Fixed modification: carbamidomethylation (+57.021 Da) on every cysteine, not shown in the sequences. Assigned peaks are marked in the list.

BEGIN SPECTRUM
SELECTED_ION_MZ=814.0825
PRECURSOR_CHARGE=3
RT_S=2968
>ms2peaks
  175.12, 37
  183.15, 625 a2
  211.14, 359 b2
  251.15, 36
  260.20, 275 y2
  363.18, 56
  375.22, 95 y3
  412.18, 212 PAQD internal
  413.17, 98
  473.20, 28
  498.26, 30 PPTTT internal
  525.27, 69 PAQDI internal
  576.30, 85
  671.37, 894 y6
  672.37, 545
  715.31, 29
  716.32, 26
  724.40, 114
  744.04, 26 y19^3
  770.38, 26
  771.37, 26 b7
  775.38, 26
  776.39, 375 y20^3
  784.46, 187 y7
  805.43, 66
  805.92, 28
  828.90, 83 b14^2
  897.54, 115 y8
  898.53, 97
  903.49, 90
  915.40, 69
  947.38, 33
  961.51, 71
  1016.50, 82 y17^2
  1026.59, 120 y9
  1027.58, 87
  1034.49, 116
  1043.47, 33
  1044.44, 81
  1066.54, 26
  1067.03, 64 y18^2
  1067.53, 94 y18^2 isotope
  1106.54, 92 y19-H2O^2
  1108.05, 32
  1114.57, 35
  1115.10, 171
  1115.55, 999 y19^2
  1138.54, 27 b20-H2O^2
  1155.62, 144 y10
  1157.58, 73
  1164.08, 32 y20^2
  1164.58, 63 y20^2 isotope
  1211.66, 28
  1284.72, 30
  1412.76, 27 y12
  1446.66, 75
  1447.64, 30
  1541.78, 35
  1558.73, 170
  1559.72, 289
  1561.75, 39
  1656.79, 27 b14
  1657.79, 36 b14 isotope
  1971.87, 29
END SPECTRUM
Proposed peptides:
1. LPPTTTCQ[+0.9840]QQ[+0.9840]KEELLPAQDIK [low, 45%]
2. LPPTTTCQQ[+0.9840]Q[+0.9840]KEELLPAQDIK [low, 45%]
3. LPPTTTCQ[+0.9840]Q[+0.9840]QKEELLPAQDIK [very low, 5%]
Protein match: Complement factor B (CFB, P00751)
Position in protein: 609-629
Taxon: Homo sapiens
Measured neutral mass: 2439.226 Da

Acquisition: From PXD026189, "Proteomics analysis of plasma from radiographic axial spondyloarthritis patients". This one is from Homo sapiens. Sample conditions: material: depleted plasma; treatment: adalimumab; clinical group: axial spondyloarthritis, non-responder. Digestion was done with trypsin. Mass spectrometer: Q Exactive HF.